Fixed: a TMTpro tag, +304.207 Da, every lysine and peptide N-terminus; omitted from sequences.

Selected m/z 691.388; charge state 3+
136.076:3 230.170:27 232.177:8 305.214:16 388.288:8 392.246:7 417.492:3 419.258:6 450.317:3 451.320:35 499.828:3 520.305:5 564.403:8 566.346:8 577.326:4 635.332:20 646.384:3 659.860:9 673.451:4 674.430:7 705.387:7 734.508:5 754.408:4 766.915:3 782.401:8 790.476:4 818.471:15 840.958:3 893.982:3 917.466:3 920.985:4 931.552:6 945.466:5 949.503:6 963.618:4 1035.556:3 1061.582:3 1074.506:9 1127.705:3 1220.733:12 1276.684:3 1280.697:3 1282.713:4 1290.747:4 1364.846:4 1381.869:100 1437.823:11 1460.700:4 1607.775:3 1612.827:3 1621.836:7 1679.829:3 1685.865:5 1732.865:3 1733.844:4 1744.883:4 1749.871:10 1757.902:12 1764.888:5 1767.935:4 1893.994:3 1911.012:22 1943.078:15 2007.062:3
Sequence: SQDFYEKDK
Estimated probability: 0.99
Mods: only the fixed ones; Chemical formula: C75[13C]21H149N15[15N]6O28; Calculated monoisotopic mass: 2071.1408 Da; Intensity explained: 28%; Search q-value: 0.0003; From protein: NADH dehydrogenase [ubiquinone] 1 alpha subcomplex assembly factor 2 (Ndufaf2, Q59J78); Position in protein: 102-110; Species: Mus musculus; Observed mass: 2071.142 Da; Order taken from the database: none
Annotation: 136.076 immonium Y, 305.214 intact tag, 392.246 b1, 451.320 y1, 499.828 y3++, 520.305 b2, 566.346 y2, 635.332 b3, 754.408 a4, 782.401 b4, 840.958 y8++, 917.466 a5, 945.466 b5, 1074.506 b6, 1290.747 y5, 1437.823 y6, 1621.836 b8

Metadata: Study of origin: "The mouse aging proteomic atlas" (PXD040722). Sample: Mus musculus. Sample details: strain: C57BL/6J; genotype: wild type; mixed in run: ages 6, 15, 24 and 30 months. Proteolysis was carried out with trypsin. Instrument = Orbitrap Fusion Lumos.